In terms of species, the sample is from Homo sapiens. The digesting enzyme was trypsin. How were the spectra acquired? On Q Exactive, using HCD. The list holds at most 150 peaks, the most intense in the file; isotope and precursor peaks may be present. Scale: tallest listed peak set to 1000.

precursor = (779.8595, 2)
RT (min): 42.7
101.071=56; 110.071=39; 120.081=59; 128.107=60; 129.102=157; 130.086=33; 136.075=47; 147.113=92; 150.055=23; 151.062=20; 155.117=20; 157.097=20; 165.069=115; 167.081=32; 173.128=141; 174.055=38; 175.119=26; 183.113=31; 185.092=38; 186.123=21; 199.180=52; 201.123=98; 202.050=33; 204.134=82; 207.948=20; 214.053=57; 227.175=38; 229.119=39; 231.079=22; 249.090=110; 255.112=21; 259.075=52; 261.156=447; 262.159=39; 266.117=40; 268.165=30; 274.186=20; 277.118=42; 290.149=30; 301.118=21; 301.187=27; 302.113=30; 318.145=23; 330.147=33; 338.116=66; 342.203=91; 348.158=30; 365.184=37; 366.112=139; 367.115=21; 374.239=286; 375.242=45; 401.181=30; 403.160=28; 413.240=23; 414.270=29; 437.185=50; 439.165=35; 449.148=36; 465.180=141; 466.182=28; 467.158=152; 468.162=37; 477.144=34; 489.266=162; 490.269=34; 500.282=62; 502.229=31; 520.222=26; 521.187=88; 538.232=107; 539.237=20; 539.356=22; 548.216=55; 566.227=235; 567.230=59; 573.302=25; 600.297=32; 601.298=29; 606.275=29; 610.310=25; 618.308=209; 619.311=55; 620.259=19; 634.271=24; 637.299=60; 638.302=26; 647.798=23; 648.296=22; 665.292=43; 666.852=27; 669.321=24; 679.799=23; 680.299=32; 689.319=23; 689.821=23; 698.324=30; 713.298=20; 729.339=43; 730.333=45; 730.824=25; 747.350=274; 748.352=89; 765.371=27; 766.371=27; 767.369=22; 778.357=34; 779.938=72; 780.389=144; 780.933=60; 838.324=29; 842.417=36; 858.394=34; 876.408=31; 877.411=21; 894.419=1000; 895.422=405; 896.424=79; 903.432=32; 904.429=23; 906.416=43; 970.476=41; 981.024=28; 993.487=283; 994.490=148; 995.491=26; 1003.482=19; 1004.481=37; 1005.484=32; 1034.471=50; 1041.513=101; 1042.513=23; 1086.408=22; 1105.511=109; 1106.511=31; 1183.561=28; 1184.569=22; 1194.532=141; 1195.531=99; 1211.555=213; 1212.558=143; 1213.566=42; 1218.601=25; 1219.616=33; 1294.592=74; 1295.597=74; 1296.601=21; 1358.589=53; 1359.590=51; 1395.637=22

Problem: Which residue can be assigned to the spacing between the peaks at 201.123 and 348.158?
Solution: Spacing 147.035 -> methionine (M) with oxidation, residue mass 147.035.

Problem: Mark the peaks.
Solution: 147.11 y1 +K | 204.13 y2 +G | 261.16 y3 +G | 374.24 y4 +I | 489.27 y5 +D | 618.31 y6 +E | 747.35 y7 +E | 894.42 y8 +F | 993.49 y9 +V | 1211.56 y10 +W[+31.9898] | 1358.59 y11 +M[+15.9949] | 679.80 y11++ | 201.12 b2 +VT | 348.16 b3 +M[+15.9949] | 566.23 b4 +W[+31.9898] | 665.29 b5 +V | 129.10 y1-H2O | 130.09 y1-NH3 | 186.12 y2-H2O | 600.30 y6-H2O | 729.34 y7-H2O | 876.41 y8-H2O | 1194.53 y10-NH3 | 1294.59 y11-CH4SO | 647.80 y11-CH4SO++ | 1395.64 y12-CH4SO | 183.11 b2-H2O | 330.15 b3-H2O | 502.23 b4-CH4SO | 548.22 b4-H2O | 601.30 b5-CH4SO | 877.41 b7-CH4SO | 173.13 a2 | 538.23 a4 | 637.30 a5 | 229.12 internal-DI | 231.08 internal-TM[+15.9949]-H2O | 249.09 internal-TM[+15.9949] | 277.12 internal-FE | 290.15 internal-W[+31.9898]V-CO | 318.15 internal-W[+31.9898]V | 338.12 internal-M[+15.9949]W[+31.9898]-CO | 366.11 internal-M[+15.9949]W[+31.9898] | 449.15 internal-TM[+15.9949]W[+31.9898]-H2O | 465.18 internal-M[+15.9949]W[+31.9898]V | 467.16 internal-TM[+15.9949]W[+31.9898] | 521.19 internal-FEED | 120.08 Imm-F | 262.16 y3 isotope | 367.12 internal-M[+15.9949]W[+31.9898] isotope | 375.24 y4 isotope | 466.18 internal-M[+15.9949]W[+31.9898]V isotope | 468.16 internal-TM[+15.9949]W[+31.9898] isotope | 490.27 y5 isotope | 539.24 a4 isotope | 567.23 b4 isotope | 619.31 y6 isotope | 638.30 a5 isotope | 648.30 y11-CH4SO++ isotope | 680.30 y11++ isotope | 748.35 y7 isotope | 895.42 y8 isotope | 896.42 y8 2nd isotope | 994.49 y9 isotope | 995.49 y9 2nd isotope | 1195.53 y10-NH3 isotope | 1212.56 y10 isotope | 1213.57 y10 2nd isotope | 1295.60 y11-CH4SO isotope | 1296.60 y11-CH4SO 2nd isotope | 1359.59 y11 isotope

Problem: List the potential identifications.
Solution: VTM[+15.9949]W[+31.9898]VFEEDIGGK
Confidence: probable, 90%
Close rivals: n/a